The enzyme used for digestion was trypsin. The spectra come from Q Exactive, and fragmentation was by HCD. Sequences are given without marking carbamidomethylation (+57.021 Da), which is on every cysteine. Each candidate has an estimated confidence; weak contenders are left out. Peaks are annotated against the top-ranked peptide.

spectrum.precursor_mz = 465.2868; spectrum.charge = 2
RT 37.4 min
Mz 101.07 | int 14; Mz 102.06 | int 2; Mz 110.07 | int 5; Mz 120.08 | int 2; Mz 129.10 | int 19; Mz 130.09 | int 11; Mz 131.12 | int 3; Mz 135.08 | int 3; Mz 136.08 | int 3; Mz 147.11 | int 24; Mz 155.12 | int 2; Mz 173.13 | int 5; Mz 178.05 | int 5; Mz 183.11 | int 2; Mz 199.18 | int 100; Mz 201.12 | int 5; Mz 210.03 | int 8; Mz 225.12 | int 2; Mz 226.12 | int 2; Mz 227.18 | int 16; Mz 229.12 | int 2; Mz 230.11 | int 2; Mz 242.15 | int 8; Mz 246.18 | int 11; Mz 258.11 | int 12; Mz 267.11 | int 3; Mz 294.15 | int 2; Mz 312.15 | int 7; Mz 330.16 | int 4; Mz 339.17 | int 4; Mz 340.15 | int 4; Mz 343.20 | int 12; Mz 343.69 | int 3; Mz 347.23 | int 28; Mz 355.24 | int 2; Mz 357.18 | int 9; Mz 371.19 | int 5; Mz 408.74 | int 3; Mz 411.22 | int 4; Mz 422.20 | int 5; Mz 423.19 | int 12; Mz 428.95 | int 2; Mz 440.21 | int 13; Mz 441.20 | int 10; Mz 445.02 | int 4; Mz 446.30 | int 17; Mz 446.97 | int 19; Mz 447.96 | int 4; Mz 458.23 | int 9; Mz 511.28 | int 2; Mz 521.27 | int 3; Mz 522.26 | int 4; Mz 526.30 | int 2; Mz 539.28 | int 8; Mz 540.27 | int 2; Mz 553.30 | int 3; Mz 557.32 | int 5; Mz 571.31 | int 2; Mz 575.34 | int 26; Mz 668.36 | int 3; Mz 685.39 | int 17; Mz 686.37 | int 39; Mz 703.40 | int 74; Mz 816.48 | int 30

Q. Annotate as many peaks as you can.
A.
- 147.11: y(1)
- 246.18: y(2)
- 347.23: y(3)
- 446.30: y(4)
- 575.34: y(5)
- 703.40: y(6)
- 816.48: y(7)
- 408.74: y(7) 2+
- 227.18: b(2)
- 355.24: b(3)
- 129.10: y(1)-H2O
- 130.09: y(1)-NH3
- 685.39: y(6)-H2O
- 686.37: y(6)-NH3
- 343.20: y(6)-H2O 2+
- 199.18: a(2)
- 173.13: internal VT-CO
- 183.11: internal VT-H2O
- 201.12: internal VT
- 229.12: internal EV
- 230.11: internal QE-CO
- 242.15: internal LQ
- 258.11: internal QE
- 312.15: internal EVT-H2O
- 330.16: internal EVT
- 339.17: internal QEV-H2O
- 357.18: internal QEV
- 371.19: internal LQE
- 458.23: internal QEVT
- 101.07: Q immonium
- 102.06: E immonium

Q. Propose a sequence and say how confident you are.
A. LLQEVTVK
Est. probability: 99%
Alternatives: none found